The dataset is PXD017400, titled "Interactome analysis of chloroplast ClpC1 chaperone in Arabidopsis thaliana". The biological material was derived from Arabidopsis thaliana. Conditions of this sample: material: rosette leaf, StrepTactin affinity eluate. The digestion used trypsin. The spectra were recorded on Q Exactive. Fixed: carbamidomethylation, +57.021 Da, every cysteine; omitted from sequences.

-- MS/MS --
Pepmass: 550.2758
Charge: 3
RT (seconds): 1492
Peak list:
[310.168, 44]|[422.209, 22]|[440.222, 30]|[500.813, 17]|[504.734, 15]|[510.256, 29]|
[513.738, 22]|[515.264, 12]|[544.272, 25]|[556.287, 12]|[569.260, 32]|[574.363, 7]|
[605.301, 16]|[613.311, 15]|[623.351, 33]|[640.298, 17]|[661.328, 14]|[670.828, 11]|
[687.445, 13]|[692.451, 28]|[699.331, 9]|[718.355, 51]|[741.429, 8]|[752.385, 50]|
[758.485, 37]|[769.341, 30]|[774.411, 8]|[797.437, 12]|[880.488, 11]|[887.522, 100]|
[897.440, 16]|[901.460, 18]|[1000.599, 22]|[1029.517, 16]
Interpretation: (-17.03)-QAKEEAEKEIAEYK
Probability: 0.99
Also possible: -
Mods: cyclisation to pyroglutamate on the N-terminus; Mass error: +3.9 ppm; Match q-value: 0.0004; Precursor neutral mass: 1647.806 Da; Order not fixed by the main ion series: Q1-E4, A11-K14
Peak labels: b(4)-H2O = 422.209, b(4) = 440.222, b(9)-H2O^2+ = 504.734, y(4) = 510.256, b(9)^2+ = 513.738, precursor-H2O^3+ = 544.272, b(5) = 569.260, y(10)^2+ = 605.301, y(5) = 623.351, b(6) = 640.298, b(12)-H2O^2+ = 661.328, y(6) = 752.385, b(7) = 769.341, y(7) = 880.488, b(8) = 897.440
Probable second peptide in the scan: VLEALEGLKK/2 at m/z 550.34, with y(5) = 574.363, y(6) = 687.445, y(7) = 758.485, y(8) = 887.522